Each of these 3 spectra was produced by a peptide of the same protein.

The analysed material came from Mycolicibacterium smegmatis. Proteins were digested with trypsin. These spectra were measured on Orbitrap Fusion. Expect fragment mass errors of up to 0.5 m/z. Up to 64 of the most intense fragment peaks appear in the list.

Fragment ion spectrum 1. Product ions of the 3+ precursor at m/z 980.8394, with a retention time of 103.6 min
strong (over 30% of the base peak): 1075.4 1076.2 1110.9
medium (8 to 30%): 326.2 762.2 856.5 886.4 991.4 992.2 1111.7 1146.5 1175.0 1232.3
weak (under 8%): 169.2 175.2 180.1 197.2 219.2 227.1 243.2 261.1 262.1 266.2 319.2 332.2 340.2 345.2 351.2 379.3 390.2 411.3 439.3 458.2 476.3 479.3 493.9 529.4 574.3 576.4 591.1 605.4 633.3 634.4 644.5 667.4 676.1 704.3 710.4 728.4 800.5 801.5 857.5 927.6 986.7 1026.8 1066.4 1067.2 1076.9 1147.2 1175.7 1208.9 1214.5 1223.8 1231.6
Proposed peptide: FALM[Oxidation]NGAAPAPLPAASELTDADRWILGR
Match probability: 0.99
Identified fragments: 1075.4 = y(20) 2+ | 1110.9 = y(21) 2+ | 991.4 = y(18) 2+ | 886.4 = y(16) 2+ | 1175.0 = y(23) 2+ | 1146.5 = y(22) 2+ | 219.2 = b(2) | 986.7 = y(8) | 800.5 = y(6) | 332.2 = b(3) | 633.3 = b(6)-NH3 | 1026.8 = y(19) 2+ | 704.3 = b(7)-NH3 | 345.2 = y(3) | 801.5 = y(6) iso1 | 175.2 = y(1) | 644.5 = y(5) | 576.4 = b(5)-NH3 | 634.4 = b(6)-NH3 iso1 | 479.3 = b(4)

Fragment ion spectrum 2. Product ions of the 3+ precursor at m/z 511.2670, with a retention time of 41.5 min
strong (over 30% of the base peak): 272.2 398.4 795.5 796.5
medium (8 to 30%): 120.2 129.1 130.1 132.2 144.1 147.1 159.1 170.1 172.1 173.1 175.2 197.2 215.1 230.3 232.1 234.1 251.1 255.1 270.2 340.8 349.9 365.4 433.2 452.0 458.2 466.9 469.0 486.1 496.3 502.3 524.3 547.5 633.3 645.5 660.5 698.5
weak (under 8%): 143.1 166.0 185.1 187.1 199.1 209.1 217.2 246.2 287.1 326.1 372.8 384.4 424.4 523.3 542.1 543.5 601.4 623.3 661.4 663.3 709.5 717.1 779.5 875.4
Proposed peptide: NGDTVIHPPSLEPR
Match probability: 0.99
Identified fragments: 795.5 = y(7) | 398.4 = y(7) 2+ | 272.2 = y(2) | 796.5 = y(7) iso1 | 698.5 = y(6) | 466.9 = y(8) 2+ | 175.2 = y(1) | 496.3 = y(4)-H2O | 172.1 = b(2) | 144.1 = a(2) | 709.5 = y(13) 2+ | 523.3 = y(9) 2+ | 601.4 = y(5) | 287.1 = b(3)

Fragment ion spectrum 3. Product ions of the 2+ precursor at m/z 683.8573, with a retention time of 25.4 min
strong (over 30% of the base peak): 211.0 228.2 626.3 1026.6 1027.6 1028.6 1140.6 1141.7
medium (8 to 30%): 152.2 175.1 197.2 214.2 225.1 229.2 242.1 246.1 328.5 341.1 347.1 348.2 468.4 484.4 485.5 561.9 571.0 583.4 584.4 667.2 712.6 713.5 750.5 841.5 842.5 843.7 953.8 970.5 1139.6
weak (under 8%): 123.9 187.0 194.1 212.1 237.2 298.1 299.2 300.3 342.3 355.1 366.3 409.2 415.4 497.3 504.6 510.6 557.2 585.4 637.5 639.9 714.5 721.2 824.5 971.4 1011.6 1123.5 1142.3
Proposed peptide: VQLGQEEVHTAR
Match probability: 0.99
Identified fragments: 228.2 = b(2) | 211.0 = b(2)-NH3 | 1026.6 = y(9) | 485.5 = y(8) 2+ | 484.4 = y(4) | 841.5 = y(7) | 175.1 = y(1) | 347.1 = y(3) | 246.1 = y(2) | 583.4 = y(5) | 341.1 = b(3) | 712.6 = y(6) | 1139.6 = y(10) | 637.5 = b(6)-H2O | 824.5 = y(7)-NH3

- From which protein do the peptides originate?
  Valine--tRNA ligase (valS, I7G5N8).

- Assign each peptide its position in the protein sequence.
  NGDTVIHPPSLEPR (387-400), FALMNGAAPAPLPAASELTDADRWILGR (600-627), VQLGQEEVHTAR (669-680).

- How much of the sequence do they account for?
  Of the 872 residues in the protein, the peptides cover 54, or 6%.